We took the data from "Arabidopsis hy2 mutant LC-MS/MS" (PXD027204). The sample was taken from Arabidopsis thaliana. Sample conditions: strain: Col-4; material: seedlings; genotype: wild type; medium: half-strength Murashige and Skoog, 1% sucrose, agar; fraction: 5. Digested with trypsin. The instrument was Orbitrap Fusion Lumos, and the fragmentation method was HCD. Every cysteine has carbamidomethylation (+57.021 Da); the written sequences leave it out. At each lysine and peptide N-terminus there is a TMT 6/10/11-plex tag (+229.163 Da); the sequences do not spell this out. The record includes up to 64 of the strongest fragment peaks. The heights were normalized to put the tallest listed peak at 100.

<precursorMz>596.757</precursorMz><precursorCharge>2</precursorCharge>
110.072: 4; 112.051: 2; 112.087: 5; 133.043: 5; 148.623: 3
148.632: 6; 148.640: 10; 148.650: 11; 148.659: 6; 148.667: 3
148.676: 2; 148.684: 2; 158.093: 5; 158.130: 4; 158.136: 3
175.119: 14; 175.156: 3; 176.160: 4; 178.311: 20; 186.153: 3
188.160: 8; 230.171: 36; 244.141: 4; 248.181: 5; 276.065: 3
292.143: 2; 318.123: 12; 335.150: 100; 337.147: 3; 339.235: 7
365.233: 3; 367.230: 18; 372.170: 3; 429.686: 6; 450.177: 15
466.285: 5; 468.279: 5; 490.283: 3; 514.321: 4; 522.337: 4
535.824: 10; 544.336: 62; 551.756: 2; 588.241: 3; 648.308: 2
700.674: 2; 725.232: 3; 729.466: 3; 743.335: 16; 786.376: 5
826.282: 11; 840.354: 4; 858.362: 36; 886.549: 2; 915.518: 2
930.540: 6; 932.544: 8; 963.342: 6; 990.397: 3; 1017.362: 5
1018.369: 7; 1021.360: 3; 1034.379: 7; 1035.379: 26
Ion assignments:
110.072 → Imm-H
112.087 → Imm-R-NH3
133.043 → Imm-C(cam)
158.093 → y1-NH3
175.119 → y1
230.171 → whole tag
276.065 → internal CD
318.123 → y2-NH3
335.150 → y2
339.235 → a1
367.230 → b1
372.170 → b4²⁺
429.686 → b5²⁺
450.177 → y3
468.279 → b2
588.241 → precursor-NH3²⁺
725.232 → y5
743.335 → b4
826.282 → y6
840.354 → b5-H2O
858.362 → b5
Suggested sequence: HTCDDCR [0.99]
Bonds covered: 5 of 6 | Order not fixed by the main ion series: C3-D4